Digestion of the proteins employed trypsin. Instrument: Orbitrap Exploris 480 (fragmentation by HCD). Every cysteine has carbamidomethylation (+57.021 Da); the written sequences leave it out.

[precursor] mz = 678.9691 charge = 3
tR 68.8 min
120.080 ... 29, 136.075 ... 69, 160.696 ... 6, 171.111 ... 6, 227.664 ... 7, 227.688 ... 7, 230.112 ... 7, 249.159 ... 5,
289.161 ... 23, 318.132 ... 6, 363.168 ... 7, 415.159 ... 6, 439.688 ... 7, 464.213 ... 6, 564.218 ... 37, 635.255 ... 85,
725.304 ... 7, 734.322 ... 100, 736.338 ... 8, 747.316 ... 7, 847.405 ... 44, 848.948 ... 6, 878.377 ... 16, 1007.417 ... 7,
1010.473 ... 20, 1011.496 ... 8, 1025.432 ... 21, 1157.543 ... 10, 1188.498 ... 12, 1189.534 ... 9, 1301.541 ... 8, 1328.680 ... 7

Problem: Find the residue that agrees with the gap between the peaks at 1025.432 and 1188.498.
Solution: Between the peaks lies a gap of 163.066, matching tyrosine (Y), for which the residue mass is 163.063.

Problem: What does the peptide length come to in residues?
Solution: Its length is 17 residues.

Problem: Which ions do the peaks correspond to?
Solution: 289.161 y2; 564.218 y4; 635.255 y5; 318.132 y5++; 734.322 y6; 847.405 y7; 1010.473 y8; 1157.543 y9; 363.168 b3; 464.213 b4; 878.377 b8; 1025.432 b9; 1188.498 b10; 1007.417 b9-H2O; 171.111 internal-VA; 230.112 internal-QT; 120.080 imm F; 136.075 imm Y

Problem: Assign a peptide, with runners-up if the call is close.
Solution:
* YAQTPAN[+0.9840]MFYIVACDNR: 90%

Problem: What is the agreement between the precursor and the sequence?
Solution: The computed m/z is 678.9731; the error is therefore -5.9 ppm.

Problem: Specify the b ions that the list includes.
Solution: b3, b4, b8, b9 and b10.

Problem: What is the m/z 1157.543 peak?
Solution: At m/z 1157.543: y9, corresponding to the last 9 residues (FYIVACDNR), charge 1+.

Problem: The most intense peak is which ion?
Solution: The identity of the m/z 734.322 peak is y6: the last 6 residues (VACDNR), charge 1+.